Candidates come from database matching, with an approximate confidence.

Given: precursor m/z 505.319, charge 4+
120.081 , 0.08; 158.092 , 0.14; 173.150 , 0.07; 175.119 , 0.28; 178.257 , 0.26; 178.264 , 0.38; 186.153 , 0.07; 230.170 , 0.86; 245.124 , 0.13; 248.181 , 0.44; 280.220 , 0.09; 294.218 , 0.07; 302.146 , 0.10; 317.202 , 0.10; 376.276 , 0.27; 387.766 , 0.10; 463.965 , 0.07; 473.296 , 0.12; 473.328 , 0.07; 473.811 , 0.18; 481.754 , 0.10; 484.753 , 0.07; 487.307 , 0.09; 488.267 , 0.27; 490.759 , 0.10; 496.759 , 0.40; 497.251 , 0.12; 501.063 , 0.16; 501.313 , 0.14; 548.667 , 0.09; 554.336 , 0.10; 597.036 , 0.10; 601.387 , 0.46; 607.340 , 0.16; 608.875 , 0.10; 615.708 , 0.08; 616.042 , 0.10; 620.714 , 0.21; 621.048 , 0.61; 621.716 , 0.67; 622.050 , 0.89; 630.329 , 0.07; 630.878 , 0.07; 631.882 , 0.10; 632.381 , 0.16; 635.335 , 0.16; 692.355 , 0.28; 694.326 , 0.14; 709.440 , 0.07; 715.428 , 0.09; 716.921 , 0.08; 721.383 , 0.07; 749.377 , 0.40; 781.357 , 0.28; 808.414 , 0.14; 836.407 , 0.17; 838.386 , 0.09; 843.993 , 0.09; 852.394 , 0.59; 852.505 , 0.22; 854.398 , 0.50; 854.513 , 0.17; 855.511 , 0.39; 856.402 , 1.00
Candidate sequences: {"(tmt)-K(tmt)SQGSK(tmt)NPQK(tmt)": 0.90}
Mods: a TMT 6/10/11-plex tag on the N-terminus, a TMT 6/10/11-plex tag on K1, a TMT 6/10/11-plex tag on K6 and a TMT 6/10/11-plex tag on K10
Elemental formula: C77[13C]16H160N20[15N]4O24
Calculated monoisotopic mass: 2017.2455 Da
Matched intensity: 17%
Bond coverage: 5 of 9
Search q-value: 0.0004
Order not fixed by the main ion series: S2-Q3, G4-K6, P8-Q9
Fragment ions:
120.081 , 0.08 "unassigned"; 158.092 , 0.14 "unassigned"; 173.150 , 0.07 "unassigned"; 175.119 , 0.28 "unassigned"; 178.257 , 0.26 "unassigned"; 178.264 , 0.38 "unassigned"; 186.153 , 0.07 "unassigned"; 230.170 , 0.86 "whole tag"; 245.124 , 0.13 "unassigned"; 248.181 , 0.44 "unassigned"; 280.220 , 0.09 "unassigned"; 294.218 , 0.07 "b1++"; 302.146 , 0.10 "unassigned"; 317.202 , 0.10 "unassigned"; 376.276 , 0.27 "y1"; 387.766 , 0.10 "unassigned"; 463.965 , 0.07 "unassigned"; 473.296 , 0.12 "b7+++"; 473.328 , 0.07 "unassigned"; 473.811 , 0.18 "unassigned"; 481.754 , 0.10 "unassigned"; 484.753 , 0.07 "unassigned"; 487.307 , 0.09 "y2-NH3"; 488.267 , 0.27 "unassigned"; 490.759 , 0.10 "unassigned"; 496.759 , 0.40 "unassigned"; 497.251 , 0.12 "unassigned"; 501.063 , 0.16 "prec-NH3++++"; 501.313 , 0.14 "prec-NH3++++ 13C"; 548.667 , 0.09 "unassigned"; 554.336 , 0.10 "unassigned"; 597.036 , 0.10 "unassigned"; 601.387 , 0.46 "y3"; 607.340 , 0.16 "unassigned"; 608.875 , 0.10 "y7++"; 615.708 , 0.08 "unassigned"; 616.042 , 0.10 "unassigned"; 620.714 , 0.21 "unassigned"; 621.048 , 0.61 "unassigned"; 621.716 , 0.67 "unassigned"; 622.050 , 0.89 "unassigned"; 630.329 , 0.07 "unassigned"; 630.878 , 0.07 "unassigned"; 631.882 , 0.10 "unassigned"; 632.381 , 0.16 "unassigned"; 635.335 , 0.16 "unassigned"; 692.355 , 0.28 "unassigned"; 694.326 , 0.14 "unassigned"; 709.440 , 0.07 "b7++"; 715.428 , 0.09 "y4"; 716.921 , 0.08 "unassigned"; 721.383 , 0.07 "unassigned"; 749.377 , 0.40 "unassigned"; 781.357 , 0.28 "unassigned"; 808.414 , 0.14 "unassigned"; 836.407 , 0.17 "unassigned"; 838.386 , 0.09 "unassigned"; 843.993 , 0.09 "unassigned"; 852.394 , 0.59 "unassigned"; 852.505 , 0.22 "unassigned"; 854.398 , 0.50 "unassigned"; 854.513 , 0.17 "unassigned"; 855.511 , 0.39 "unassigned"; 856.402 , 1.00 "unassigned"

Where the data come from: Taxonomy: Cricetulus griseus. Digestion of the proteins employed trypsin. Fragment spectra were generated by HCD and measured on Orbitrap Fusion Lumos.